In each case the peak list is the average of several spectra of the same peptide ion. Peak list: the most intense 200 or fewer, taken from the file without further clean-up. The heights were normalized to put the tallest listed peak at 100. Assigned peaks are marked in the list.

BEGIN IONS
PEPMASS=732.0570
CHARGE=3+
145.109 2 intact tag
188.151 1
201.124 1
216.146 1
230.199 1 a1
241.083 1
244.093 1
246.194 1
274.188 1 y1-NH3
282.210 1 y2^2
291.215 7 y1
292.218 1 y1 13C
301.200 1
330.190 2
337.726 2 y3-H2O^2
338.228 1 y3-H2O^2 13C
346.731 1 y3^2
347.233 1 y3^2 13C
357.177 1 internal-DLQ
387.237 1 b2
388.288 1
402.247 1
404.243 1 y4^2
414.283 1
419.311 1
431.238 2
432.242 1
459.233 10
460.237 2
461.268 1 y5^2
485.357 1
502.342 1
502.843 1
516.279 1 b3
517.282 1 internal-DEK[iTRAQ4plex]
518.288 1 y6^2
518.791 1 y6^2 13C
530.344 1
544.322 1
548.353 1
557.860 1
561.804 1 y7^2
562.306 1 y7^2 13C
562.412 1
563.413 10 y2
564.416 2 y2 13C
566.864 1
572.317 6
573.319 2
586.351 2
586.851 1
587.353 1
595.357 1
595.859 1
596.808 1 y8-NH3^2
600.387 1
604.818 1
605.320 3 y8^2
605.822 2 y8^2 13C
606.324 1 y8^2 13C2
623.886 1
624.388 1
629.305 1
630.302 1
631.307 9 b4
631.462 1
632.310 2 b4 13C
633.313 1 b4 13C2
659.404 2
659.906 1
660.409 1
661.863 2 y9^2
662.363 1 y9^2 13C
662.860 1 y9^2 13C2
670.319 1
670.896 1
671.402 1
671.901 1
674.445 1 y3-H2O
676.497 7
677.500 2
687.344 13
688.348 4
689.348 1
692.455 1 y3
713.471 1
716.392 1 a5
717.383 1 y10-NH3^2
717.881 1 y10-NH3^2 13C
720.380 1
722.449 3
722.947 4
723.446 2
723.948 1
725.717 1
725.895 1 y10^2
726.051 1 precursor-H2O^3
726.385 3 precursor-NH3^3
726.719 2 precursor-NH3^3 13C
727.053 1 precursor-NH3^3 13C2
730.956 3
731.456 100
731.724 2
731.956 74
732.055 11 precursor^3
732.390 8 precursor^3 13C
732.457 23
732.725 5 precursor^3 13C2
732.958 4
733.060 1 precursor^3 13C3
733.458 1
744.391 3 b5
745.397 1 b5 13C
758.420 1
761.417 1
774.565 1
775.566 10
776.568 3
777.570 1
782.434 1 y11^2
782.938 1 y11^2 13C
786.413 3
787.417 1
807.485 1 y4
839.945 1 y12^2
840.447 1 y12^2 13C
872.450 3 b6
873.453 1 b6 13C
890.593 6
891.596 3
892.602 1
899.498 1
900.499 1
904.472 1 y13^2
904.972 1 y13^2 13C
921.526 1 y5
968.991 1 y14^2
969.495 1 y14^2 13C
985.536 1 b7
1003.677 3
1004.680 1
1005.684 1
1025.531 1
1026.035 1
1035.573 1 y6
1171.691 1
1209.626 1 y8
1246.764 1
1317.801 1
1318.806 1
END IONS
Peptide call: [iTRAQ4plex]-IEEDLQISSNNDEK[iTRAQ4plex]K[iTRAQ4plex]
Confidence: very strong, 99%
Elemental formula: C84[13C]9H156N23[15N]3O34
Monoisotopic mass: 2193.1490 Da
Explained intensity: 24%

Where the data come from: The sample comes from Plasmodium falciparum. The peptide ions were fragmented by HCD.